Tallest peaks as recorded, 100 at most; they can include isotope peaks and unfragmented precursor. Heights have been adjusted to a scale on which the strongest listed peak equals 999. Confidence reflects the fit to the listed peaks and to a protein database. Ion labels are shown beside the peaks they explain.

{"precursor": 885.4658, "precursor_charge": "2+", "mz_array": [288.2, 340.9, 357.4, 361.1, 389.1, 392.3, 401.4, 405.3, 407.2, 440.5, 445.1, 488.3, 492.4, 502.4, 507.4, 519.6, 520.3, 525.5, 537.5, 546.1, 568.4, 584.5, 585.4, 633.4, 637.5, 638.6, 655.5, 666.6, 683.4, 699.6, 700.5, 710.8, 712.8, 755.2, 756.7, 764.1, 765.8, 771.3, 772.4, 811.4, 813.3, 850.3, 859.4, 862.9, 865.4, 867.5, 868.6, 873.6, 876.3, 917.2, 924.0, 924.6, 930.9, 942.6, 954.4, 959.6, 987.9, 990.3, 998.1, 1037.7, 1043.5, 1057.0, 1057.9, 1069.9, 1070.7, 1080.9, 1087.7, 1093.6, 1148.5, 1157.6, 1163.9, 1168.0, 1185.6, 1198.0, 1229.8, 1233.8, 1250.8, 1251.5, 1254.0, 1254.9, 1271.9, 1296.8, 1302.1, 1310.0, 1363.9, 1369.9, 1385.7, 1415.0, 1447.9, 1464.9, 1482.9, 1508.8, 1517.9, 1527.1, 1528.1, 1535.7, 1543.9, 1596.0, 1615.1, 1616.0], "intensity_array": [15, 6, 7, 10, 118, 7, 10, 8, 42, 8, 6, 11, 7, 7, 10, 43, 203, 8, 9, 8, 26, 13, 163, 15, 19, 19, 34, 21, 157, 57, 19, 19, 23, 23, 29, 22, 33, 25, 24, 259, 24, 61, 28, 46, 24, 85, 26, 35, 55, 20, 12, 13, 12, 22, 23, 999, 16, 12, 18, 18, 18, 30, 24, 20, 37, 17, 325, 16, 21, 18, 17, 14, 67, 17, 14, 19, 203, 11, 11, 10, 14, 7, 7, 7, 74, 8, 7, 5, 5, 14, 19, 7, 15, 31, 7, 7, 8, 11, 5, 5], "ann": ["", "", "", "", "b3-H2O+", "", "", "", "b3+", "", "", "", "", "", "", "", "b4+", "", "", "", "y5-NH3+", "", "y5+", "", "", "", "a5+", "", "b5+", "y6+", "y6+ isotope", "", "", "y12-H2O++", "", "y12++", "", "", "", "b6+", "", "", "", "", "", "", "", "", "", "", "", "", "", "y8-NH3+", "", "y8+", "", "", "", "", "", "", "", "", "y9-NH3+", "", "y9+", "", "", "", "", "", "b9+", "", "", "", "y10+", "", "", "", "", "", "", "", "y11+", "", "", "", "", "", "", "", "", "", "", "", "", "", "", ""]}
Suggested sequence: [+57.0215]-VSYLYQPYNPSILR 0.75; alternatively something unlisted 0.25
Neutral mass: 1768.917 Da

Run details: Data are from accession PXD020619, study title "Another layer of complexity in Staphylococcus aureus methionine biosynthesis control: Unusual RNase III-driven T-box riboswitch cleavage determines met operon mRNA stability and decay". organism=Staphylococcus aureus subsp. aureus str. Newman. Sample conditions: strain: Newman; material: cells; medium: chemically defined medium without methionine; treatment: methionine addition after methionine deprivation; dose: 10 mM methionine. Proteolytic enzyme: trypsin. Fragments were measured at unit resolution, so match them within 0.5 m/z.